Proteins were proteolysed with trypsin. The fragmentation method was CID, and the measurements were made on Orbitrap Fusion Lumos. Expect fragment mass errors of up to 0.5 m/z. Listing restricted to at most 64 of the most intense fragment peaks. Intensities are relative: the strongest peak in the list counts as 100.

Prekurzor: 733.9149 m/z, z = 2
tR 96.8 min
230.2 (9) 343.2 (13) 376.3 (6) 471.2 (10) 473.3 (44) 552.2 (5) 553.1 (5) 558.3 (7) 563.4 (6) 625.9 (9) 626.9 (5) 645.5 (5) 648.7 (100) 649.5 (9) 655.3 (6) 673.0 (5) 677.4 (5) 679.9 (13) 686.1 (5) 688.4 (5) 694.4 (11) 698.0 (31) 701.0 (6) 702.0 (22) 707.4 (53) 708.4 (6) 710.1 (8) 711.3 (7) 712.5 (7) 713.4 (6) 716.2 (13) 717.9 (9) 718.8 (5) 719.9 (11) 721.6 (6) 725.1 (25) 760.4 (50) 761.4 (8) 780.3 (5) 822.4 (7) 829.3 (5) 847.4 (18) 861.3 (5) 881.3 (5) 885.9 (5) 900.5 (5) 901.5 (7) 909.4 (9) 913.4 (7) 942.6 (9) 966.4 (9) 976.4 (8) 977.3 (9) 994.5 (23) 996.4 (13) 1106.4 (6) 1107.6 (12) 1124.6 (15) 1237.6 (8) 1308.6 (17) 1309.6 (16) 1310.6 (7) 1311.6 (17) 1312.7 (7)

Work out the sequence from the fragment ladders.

The precursor has m/z 733.9149 and charge 2+, which gives a neutral mass of 1465.815 Da.

y ions: C-terminus first, starting mass water plus a proton (19.018):
y1 376.3: +357.3 = K(+229.16)
y2 473.3: +97.0 = P
y4 707.4: +234.1 = tentatively A + Y, or F + S, or H + P, or M(+15.99) + S, order unknown
y5 822.4: +115.0 = D
y6 909.4: +87.0 = S
y7 996.4: +87.0 = S
y8 1124.6: +128.2 = Q
From the last y ion up to MH+: 342.2 = L/I with the terminal +229.16

b series, read from the N-terminus, starting from a proton (1.007):
b1 343.2: +342.2 = L/I with the terminal +229.16
b2 471.2: +128.0 = Q
b3 558.3: +87.1 = S
b5 760.4: +202.1 = tentatively A + M, or D + S, or T + T, order unknown
b6 847.4: +87.0 = S
b7 994.5: +147.1 = F
Beyond the last b ion, up to the whole peptide (MH+, less water): 454.3 = tentatively K(+229.16) + P, order unknown

[+229.1629]-IQSSDSFPK[+229.1629] is the matched peptide, and its calculated mass is 1465.818 Da. The ladders do not distinguish L from I.

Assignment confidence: very high
Peaks accounted for:
707.4 y4
760.4 b5
473.3 y2
725.1 precursor-H2O²⁺
994.5 b7
847.4 b6
1124.6 y8
996.4 y7
343.2 b1
1107.6 y8-NH3
471.2 b2
909.4 y6
976.4 b7-H2O
761.4 b5 iso1
558.3 b3
822.4 y5
376.3 y1
708.4 y4 iso1
1106.4 y8-H2O
829.3 b6-H2O